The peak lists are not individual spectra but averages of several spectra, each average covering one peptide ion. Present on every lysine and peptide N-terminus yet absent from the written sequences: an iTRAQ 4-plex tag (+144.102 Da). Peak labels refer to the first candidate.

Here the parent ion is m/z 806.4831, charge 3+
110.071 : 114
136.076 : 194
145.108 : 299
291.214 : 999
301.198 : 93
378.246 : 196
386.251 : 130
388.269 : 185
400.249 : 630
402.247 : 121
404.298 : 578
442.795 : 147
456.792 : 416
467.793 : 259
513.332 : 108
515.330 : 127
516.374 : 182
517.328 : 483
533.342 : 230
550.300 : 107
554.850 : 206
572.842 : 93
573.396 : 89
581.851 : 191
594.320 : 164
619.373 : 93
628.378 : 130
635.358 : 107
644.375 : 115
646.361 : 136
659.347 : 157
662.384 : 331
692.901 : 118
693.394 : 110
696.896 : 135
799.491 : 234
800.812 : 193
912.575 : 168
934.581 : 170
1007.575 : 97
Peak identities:
ion	m/z
y(1) +K	291.214
y(2) +I	404.298
y(3) +E	533.342
y(4) +E	662.384
y(5) +K	934.581
y(5)²⁺	467.793
y(6)²⁺ +V	517.328
y(7)²⁺ +E	581.851
y(9)²⁺ +TE	696.896
b(2) +VK	516.374
b(3) +G	573.396
b(5) +PE	799.491
b(5)²⁺	400.249
b(6) +I	912.575
b(6)²⁺	456.792
b(7)²⁺ +I	513.332
b(9)²⁺ +TE	628.378
b(10)²⁺ +E	692.901
b(14)²⁺	1007.575
y(3)-H2O	515.330
y(4)-H2O	644.375
y(7)-H2O²⁺	572.842
b(8)-H2O²⁺	554.850
b(9)-H2O²⁺	619.373
precursor-NH3³⁺	800.812
internal KE	402.247
cleaved tag	145.108
b(10)²⁺+i	693.394
What it could be:
1. VKGPEIITEEVKEEIK (prob. 0.99)
Modifications: only the fixed ones
Chemical formula: C98[13C]12H189N23[15N]4O32
Theoretical neutral mass: 2416.4276 Da
Bond coverage: 12 of 15
Order taken from the database: V1-K2, P4-E5, T8-E9

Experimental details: In terms of species, the sample is from Plasmodium falciparum. Peptides were fragmented with HCD.